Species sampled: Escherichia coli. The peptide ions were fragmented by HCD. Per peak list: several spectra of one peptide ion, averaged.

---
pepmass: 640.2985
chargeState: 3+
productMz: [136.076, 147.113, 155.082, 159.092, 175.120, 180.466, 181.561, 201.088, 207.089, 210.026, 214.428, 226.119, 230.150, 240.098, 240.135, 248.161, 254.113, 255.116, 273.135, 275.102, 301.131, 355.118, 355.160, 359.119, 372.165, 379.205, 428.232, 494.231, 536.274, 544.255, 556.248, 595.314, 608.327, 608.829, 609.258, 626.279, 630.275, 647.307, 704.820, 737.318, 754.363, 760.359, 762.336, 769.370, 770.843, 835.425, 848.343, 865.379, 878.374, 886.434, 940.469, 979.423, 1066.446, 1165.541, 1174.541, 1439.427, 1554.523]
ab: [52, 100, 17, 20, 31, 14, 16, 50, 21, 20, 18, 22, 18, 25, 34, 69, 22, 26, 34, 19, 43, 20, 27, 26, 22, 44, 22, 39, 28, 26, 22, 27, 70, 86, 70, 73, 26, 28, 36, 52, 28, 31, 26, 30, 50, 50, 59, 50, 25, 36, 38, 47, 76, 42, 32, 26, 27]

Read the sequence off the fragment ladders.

Precursor neutral mass is 1917.874 Da (m/z 640.2985, charge state 3+).

The y series goes from the C-terminus, and its starting value is water plus a proton (19.018):
y1 147.113: +128.095 = K
y2 248.161: +101.048 = T
y3 379.205: +131.044 = M
y4 494.231: +115.026 = D
y5 609.258: +115.027 = D
y6 737.318: +128.060 = Q
y7 865.379: +128.061 = Q
y8 979.423: +114.044 = N
y9 1066.446: +87.023 = S
Gap from the last y ion to MH+: 852.43 = a gap, left open

b fragments, read from the N-terminus, starting with one proton (1.007):
b? 254.113: +253.106 = a gap, left open
b? 626.279: +372.166 = a gap consistent with W + W
b? 754.363: +128.084 = K
b? 940.469: +186.106 = maybe S + V; order not shown

Between the cleavages of b 754.363 and y 1066.446, by the precursor mass: 99.08 = V

Partial sequence: {253.106}{372.166}KVSNQQDDMTK.

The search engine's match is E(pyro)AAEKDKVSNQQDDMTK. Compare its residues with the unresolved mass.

253.106 Da is E(pyro)AA, whose residues add up to 253.106.
372.166 Da is EKD, whose residues add up to 372.164.
The whole peptide comes to 1917.874 Da, against 1917.874 measured.

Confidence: 99%
Assignments: 147.113 y1 | 155.082 a2 | 201.088 AE internal | 226.119 a3 | 230.150 y2-H2O | 248.161 y2 | 254.113 b3 | 359.119 QDD internal | 379.205 y3 | 494.231 y4 | 609.258 y5 | 626.279 b6 | 647.307 y11²⁺ | 704.820 y12²⁺ | 737.318 y6 | 754.363 b7 | 760.359 y13-NH3²⁺ | 762.336 b14-NH3²⁺ | 770.843 b14²⁺ | 835.425 b8-H2O | 848.343 y7-NH3 | 865.379 y7 | 878.374 b16-NH3²⁺ | 940.469 b9 | 979.423 y8 | 1066.446 y9 | 1165.541 y10